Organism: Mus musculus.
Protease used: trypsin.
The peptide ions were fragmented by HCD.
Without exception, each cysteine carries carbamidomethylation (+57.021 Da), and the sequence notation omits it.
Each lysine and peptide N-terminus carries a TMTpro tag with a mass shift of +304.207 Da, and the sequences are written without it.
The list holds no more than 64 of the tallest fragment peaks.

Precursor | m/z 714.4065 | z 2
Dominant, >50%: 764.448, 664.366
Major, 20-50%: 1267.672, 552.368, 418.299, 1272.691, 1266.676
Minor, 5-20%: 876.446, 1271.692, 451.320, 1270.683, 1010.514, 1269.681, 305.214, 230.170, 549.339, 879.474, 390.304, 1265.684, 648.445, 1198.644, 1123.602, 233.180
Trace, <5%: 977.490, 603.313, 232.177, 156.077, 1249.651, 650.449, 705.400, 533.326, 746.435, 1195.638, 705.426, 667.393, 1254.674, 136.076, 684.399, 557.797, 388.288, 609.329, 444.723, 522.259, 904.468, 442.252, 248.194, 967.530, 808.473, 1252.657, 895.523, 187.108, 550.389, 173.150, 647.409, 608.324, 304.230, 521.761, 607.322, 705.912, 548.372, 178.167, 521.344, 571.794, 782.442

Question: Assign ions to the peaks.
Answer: y1 (451.320) | y2 (552.368) | y3 (667.393) | y4 (764.448) | y5 (879.474) | y6 (1010.514) | b1 (418.299) | b2 (549.339) | b3 (664.366) | b5 (876.446) | b6 (977.490) | y4-18 (746.435) | a1 (390.304) | a2 (521.344) | parent-18^2+ (705.400) | whole tag (305.214)

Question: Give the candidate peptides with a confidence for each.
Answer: LMDPDTK
Est. probability: 0.99

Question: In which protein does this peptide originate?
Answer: Actin-related protein 2/3 complex subunit 3 (Arpc3, Q9JM76), residues 8 to 14.